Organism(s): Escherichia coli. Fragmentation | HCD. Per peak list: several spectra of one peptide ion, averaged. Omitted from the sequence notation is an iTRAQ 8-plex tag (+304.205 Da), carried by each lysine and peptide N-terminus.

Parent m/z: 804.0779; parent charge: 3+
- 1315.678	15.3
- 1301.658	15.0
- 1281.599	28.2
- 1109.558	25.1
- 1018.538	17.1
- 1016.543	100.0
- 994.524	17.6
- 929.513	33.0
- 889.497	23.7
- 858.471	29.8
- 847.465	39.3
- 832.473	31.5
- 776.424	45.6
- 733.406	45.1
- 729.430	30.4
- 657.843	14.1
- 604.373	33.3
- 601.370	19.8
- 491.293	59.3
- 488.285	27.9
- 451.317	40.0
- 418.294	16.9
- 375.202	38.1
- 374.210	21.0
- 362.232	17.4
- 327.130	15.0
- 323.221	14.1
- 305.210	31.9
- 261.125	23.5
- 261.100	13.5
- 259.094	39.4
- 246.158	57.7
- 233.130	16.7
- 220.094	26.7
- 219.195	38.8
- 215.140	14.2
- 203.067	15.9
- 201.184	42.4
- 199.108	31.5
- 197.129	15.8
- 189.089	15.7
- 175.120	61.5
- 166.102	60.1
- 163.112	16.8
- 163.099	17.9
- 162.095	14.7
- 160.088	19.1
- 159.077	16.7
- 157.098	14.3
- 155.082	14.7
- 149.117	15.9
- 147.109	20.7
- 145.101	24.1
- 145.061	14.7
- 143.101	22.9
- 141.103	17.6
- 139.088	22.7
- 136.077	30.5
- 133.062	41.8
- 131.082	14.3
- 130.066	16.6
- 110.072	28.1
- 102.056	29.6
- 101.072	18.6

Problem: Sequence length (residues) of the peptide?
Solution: Residues: 19.

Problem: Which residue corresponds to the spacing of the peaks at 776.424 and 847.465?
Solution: The observed gap, 71.041, agrees with the residue mass of alanine (A), 71.037.

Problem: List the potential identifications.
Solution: WLGDAFDN(deam)GISAEQLIEAR
Match confidence: confident

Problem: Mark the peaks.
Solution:
* 101.072 = imm Q
* 102.056 = imm E
* 175.120 = y1
* 246.158 = y2
* 305.210 = intact tag
* 375.202 = y3
* 488.285 = y4
* 491.293 = b1
* 601.370 = y5
* 604.373 = b2
* 729.430 = y6
* 776.424 = b4
* 847.465 = b5
* 858.471 = y7
* 929.513 = y8
* 994.524 = b6
* 1016.543 = y9
* 1109.558 = b7
* 1281.599 = b9
* 1301.658 = y12

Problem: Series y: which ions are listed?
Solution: y1, y2, y3, y4, y5, y6, y7, y8, y9 and y12.

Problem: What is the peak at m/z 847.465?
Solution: The peak at m/z 847.465 is b5: the first 5 residues (WLGDA), charge 1+.